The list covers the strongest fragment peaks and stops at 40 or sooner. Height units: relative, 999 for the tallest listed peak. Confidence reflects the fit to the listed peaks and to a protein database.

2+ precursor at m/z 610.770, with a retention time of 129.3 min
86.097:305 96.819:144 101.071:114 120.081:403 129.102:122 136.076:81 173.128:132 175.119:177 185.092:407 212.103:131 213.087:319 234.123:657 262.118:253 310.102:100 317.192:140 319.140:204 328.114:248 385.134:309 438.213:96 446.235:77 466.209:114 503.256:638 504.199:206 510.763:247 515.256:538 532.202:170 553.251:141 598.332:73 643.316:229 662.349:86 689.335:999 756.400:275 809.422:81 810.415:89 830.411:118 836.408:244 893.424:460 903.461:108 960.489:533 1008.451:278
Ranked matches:
* DPDGFWGEAAR (confident, 99%)
Elemental formula: C54H73N15O18
Observed mass: 1219.525 Da
Stretches of unproven order: none
Fragment assignments:
ion	m/z
imm(F)	120.08
y1+	175.12
a2+	185.09
b2+	213.09
b3-H2O+	310.10
y3+	317.19
b3+	328.11
b4+	385.13
y8-H2O++	438.21
y4+	446.24
y5+	503.26
b5+	532.20
y10++	553.25
y6+	689.34
y7+	836.41
y8+	893.42
y9+	1008.45

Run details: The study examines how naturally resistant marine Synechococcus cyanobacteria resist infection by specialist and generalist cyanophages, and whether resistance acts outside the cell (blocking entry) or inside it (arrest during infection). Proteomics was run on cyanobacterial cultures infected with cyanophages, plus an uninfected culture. Sample details: organism: Synechococcus; treatment: cyanophage infection. Digestion protease: trypsin. Which instrument and fragmentation? Q Exactive and HCD.